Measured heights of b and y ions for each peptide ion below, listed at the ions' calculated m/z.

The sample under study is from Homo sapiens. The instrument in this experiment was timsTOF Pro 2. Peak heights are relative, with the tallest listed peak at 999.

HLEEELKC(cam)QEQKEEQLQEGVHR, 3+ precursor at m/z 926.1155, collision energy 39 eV
251.150	579	b2+
312.178	709	y2+
468.268	343	y4+
509.235	442	b4+
520.247	831	b8++
597.310	557	y5+
638.278	579	b5+
648.798	404	b10++
725.369	229	y6+
751.362	488	b6+
776.875	275	b12++
841.396	991	b13++
869.429	549	y14++
879.457	366	b7+
905.917	999	b14++
966.512	175	y8+
969.947	442	b15++
1039.488	252	b8+
1090.518	420	b17++
1095.554	107	y9+
1134.556	313	y18++
1167.546	595	b9+
1224.597	366	y10+
1263.598	488	y20++
1352.692	549	y11+

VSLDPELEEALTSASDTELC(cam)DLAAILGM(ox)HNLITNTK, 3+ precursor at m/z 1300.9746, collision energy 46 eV
463.251	674	y4+
572.793	999	y10++
641.314	276	b6+
754.398	674	b7+
883.441	552	b8+
940.521	959	y8+
1012.483	187	b9+
1072.048	455	y19++
1083.520	211	b10+
1122.572	617	y20++
1144.578	235	y10+
1196.604	325	b11+
1223.601	503	y22++
1259.120	382	y23++
1297.652	325	b12+
1302.636	707	y24++
1353.160	162	y25++
1409.702	357	y26++
1455.721	357	b14+
1509.742	195	y28++

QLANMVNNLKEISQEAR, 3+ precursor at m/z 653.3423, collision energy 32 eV
242.150	153	b2+
246.156	216	y2+
313.187	102	b3+
352.190	211	y6++
375.199	123	y3+
480.759	197	y8++
503.257	123	y4+
537.301	355	y9++
558.270	186	b5+
590.289	367	y5+
594.323	465	y10++
651.344	964	y11++
657.339	125	b6+
684.869	158	b12++
700.878	599	y12++
703.373	481	y6+
766.398	483	y13++
771.382	200	b7+
823.420	785	y14++
832.416	964	y7+
858.939	999	y15++
885.425	91	b8+
915.481	205	y16++
960.511	634	y8+
998.509	63	b9+
1073.595	153	y9+
1187.638	116	y10+
1255.646	51	b11+
1301.681	130	y11+
1400.749	49	y12+